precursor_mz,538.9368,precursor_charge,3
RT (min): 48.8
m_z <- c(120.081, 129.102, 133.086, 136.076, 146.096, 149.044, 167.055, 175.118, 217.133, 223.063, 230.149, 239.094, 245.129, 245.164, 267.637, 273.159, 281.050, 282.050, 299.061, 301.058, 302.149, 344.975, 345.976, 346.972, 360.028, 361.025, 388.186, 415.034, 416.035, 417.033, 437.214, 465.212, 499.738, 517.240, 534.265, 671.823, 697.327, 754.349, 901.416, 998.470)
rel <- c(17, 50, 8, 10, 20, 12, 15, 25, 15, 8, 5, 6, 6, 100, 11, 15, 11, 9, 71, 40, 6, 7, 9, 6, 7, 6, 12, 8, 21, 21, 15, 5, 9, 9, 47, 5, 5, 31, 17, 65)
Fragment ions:
175.118 → y1+ +R
437.214 → y3+ +FD
534.265 → y4+ +P
267.637 → y4++
697.327 → y5+ +Y
754.349 → y6+ +G
901.416 → y7+ +F
998.470 → y8+ +P
499.738 → y8++
671.823 → y11++ +DTK
273.159 → b2+ +[+26.0157]-FV
388.186 → b3+ +D
517.240 → y4-NH3+
146.096 → a1+
245.164 → a2+
217.133 → int PF-CO
230.149 → int TK
245.129 → int PF
302.149 → int PFG
465.212 → int PFGY
120.081 → imm F
136.076 → imm Y
Call: [+26.0157]-FVDTKPFGYPFDR
Confidence: probable
Mass error: +0.5 ppm
Cleavages seen: 9 of 12
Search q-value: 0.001
Protein: Larval serum protein 1 gamma chain (Lsp1gamma, P11997)
Species: Drosophila melanogaster
Order not fixed by the main ion series: F1-V2, T4-K5, F11-D12

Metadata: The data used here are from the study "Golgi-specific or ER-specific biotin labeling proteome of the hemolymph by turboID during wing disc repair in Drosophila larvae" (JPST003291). This sample is of Drosophila melanogaster origin. Larval hemolymph was collected; biotinylated proteins were captured on NeutrAvidin beads, trypsin-digested and desalted on SDB tips. Peptides ran on EASY-nLC 1200 with a C18 nano column and Q Exactive in data-dependent mode, with label-free quantification. Conditions of this sample: material: larval hemolymph; genotype: fat body Mgat2-V5-TurboID (Golgi-targeted); treatment: wing disc ablation. Enzyme: trypsin. Spectra were recorded on Q Exactive using HCD fragmentation.